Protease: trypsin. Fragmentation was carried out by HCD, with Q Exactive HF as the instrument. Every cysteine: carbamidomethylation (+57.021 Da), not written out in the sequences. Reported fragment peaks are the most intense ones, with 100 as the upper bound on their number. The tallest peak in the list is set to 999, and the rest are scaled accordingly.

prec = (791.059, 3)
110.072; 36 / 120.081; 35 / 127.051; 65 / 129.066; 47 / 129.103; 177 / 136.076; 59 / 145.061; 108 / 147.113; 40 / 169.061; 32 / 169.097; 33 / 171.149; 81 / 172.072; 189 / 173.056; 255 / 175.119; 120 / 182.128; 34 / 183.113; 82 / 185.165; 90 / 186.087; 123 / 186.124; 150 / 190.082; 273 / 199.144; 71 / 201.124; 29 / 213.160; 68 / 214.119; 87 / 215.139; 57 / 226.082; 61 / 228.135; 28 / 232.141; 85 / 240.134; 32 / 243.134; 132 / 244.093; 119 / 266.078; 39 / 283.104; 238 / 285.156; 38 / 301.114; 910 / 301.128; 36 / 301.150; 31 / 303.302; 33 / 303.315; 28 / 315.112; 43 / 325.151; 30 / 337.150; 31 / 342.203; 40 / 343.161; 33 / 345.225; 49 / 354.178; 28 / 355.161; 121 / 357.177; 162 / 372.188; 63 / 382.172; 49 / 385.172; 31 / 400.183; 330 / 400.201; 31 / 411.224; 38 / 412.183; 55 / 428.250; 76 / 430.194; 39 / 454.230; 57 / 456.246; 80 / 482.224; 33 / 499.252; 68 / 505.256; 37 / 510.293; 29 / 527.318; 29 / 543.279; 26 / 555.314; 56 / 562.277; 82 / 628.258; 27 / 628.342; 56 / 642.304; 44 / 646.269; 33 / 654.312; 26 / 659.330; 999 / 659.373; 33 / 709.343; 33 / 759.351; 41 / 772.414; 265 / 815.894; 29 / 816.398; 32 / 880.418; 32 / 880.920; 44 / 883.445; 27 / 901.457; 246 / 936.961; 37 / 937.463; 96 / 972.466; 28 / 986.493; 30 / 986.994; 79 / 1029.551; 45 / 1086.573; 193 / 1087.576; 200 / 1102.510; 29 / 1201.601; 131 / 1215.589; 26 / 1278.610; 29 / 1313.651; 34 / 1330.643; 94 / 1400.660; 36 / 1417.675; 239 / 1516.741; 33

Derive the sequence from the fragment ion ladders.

Precursor: m/z 791.059; charge: 3+; neutral mass: 2370.155 Da.

y ladder as read from the C-terminus, with water plus a proton (19.018) as the base:
y1 175.119: +156.101 = R
y2 232.141: +57.022 = G
y3 345.225: +113.084 = L/I
y4 505.256: +160.031 = C(+57.02)
y5 562.277: +57.021 = G
y6 659.330: +97.053 = P
y7 772.414: +113.084 = L/I
y8 901.457: +129.043 = E
y9 1029.551: +128.094 = K
y10 1086.573: +57.022 = G
y11 1201.601: +115.028 = D
y12 1330.643: +129.042 = E
y13 1417.675: +87.032 = S
y14 1516.741: +99.066 = V
Between the last y ion and the whole peptide (MH+): 854.42 = residues not identified by this step

Take a proton (1.007) as the start and read the b series from the N-terminus:
b2 173.056: +172.049 = a gap that fits D + G (order open)
b3 301.114: +128.058 = Q
b4 400.183: +99.069 = V
b5 499.252: +99.069 = V

b 499.252 plus y 1516.741 differs from the neutral mass plus two protons by 356.18 = residues not identified by this step

Combined: (172.049 Da)QVV(356.18 Da)VSEDGKELPGCLGR. These steps give only the mass of each gap. L stands for leucine or isoleucine, which have the same mass.

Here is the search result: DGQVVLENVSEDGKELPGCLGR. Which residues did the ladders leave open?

172.049: DG, 172.048 by calculation
356.18: LEN, 356.170 by calculation
The whole peptide comes to 2370.149 Da, against 2370.155 measured.

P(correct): 99%
Labelled peaks: {"659.330": "y6", "301.114": "b3", "400.183": "b4", "772.414": "y7", "173.056": "b2", "901.457": "y8", "1417.675": "y13", "283.104": "b3-H2O", "1087.576": "y10 isotope", "1086.573": "y10", "357.177": "int(LEN)", "186.124": "int(GK)", "243.134": "int(LE)", "1201.601": "y11", "186.087": "int(GQ)", "175.119": "y1", "244.093": "int(EN)", "145.061": "a2", "937.463": "b9-NH3", "1330.643": "y12", "185.165": "int(VL-CO)", "214.119": "int(NV)", "232.141": "y2", "562.277": "y5", "171.149": "int(VV-CO)", "456.246": "int(VLEN)", "428.250": "int(GKEL)", "199.144": "int(VV)", "213.160": "int(VL)", "499.252": "b5", "372.188": "a4", "226.082": "int(EN-H2O)", "215.139": "int(LE-CO)", "345.225": "y3", "382.172": "b4-H2O", "1029.551": "y9", "642.304": "y6-NH3", "880.920": "y16^2+ isotope", "315.112": "int(PGC)", "342.203": "int(VLE)", "430.194": "int(ENVS)", "285.156": "int(GQV)", "936.961": "y17^2+", "505.256": "y4", "1400.660": "y13-NH3", "482.224": "b5-NH3", "709.343": "y13^2+", "1516.741": "y14", "343.161": "int(ENV)", "880.418": "y16^2+", "816.398": "y15^2+ isotope", "301.150": "int(NVS)", "986.493": "y18^2+", "325.151": "int(ENV-H2O)", "815.894": "y15^2+", "228.135": "int(QV)", "883.445": "y8-H2O"}